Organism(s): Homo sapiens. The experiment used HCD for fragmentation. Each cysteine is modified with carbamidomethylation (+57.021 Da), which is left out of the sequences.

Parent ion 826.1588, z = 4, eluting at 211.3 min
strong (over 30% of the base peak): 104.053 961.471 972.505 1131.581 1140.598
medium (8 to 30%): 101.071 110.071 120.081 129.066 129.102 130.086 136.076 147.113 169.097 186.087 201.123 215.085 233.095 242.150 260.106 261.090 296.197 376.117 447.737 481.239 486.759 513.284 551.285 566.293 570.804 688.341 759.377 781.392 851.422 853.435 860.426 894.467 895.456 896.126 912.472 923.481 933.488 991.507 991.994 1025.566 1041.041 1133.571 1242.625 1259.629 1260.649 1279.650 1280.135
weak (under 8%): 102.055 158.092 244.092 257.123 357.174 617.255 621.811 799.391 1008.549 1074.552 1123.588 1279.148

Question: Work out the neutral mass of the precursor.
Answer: The value is 3300.606 Da, the product of (m/z − 1.00728) and 4.

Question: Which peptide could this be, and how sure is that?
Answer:
1. GAMEDLQDTFIVHTIEEIQGLTTAHEQFK | 0.99

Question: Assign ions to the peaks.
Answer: 101.071 a2; 102.055 imm E; 104.053 imm M; 110.071 imm H; 120.081 imm F; 129.066 b2; 129.102 y1-H2O; 130.086 y1-NH3; 147.113 y1; 260.106 b3; 357.174 int. DLQ; 376.117 int. MED; 481.239 y8(2+); 551.285 y4; 566.293 y10(2+); 617.255 b6; 621.811 y11-NH3(2+); 688.341 y5; 759.377 y6; 860.426 y7; 933.488 y24(3+); 961.471 y8; 991.507 y17(2+); 1041.041 y18(2+); 1074.552 y9; 1131.581 y10; 1242.625 y11-NH3; 1259.629 y11; 1279.148 y22(2+); 1279.650 y22(2+) M+1

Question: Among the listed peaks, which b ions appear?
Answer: b2, b3 and b6.

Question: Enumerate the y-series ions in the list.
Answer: y1, y4, y5, y6, y7, y8, y9, y10, y11, y17, y18, y22 and y24.

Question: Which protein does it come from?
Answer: Alpha-actinin-1 (ACTN1, P12814), residues 527 to 555.

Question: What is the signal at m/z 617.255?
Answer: Ion: b6. m/z: 617.255. Corresponds to the first 6 residues (GAMEDL), charge 1+.